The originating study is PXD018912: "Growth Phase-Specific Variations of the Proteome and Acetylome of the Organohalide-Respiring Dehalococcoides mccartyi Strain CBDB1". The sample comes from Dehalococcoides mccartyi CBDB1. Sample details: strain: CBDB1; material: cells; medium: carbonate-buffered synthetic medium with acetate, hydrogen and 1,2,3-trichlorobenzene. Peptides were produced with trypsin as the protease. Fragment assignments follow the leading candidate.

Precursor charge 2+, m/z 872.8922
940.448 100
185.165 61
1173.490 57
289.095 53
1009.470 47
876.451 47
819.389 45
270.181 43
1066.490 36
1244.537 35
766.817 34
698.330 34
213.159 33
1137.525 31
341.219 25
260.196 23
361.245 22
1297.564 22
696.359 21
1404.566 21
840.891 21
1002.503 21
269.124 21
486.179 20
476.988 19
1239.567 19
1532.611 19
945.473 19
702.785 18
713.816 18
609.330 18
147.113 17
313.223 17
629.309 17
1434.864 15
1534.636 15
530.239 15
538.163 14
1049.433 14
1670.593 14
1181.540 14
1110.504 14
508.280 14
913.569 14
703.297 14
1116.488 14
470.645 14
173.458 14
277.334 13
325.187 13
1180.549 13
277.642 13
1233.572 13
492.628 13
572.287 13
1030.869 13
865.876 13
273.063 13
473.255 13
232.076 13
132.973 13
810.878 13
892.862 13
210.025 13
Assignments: 147.11 y1, 260.20 y2, 361.25 y3, 508.28 y4, 609.33 y5, 696.36 y6, 1116.49 y9, 1173.49 y10, 1244.54 y11, 1404.57 y12, 702.79 y12^2+, 1532.61 y14, 766.82 y14^2+, 213.16 b2, 270.18 b3, 341.22 b4, 572.29 b6, 629.31 b7, 1049.43 b10, 185.17 a2, 313.22 a4, 840.89 p-64^2+, 289.10 internal-GAC(+57.02)
Rank 1: LVGAC(+57.02)AGC(+57.02)PM(+31.99)STM(+15.99)TLK
Estimated probability: 0.85
Theoretical neutral mass: 1743.7664 Da; Precursor mass error: +2.0 ppm; Cleavages seen: 12 of 15; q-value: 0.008; Source protein: NifU protein, homolog (cbdbA1730, A0A916NWB4); Protein positions: 37-52; Species: Dehalococcoides mccartyi; Precursor neutral mass: 1743.770 Da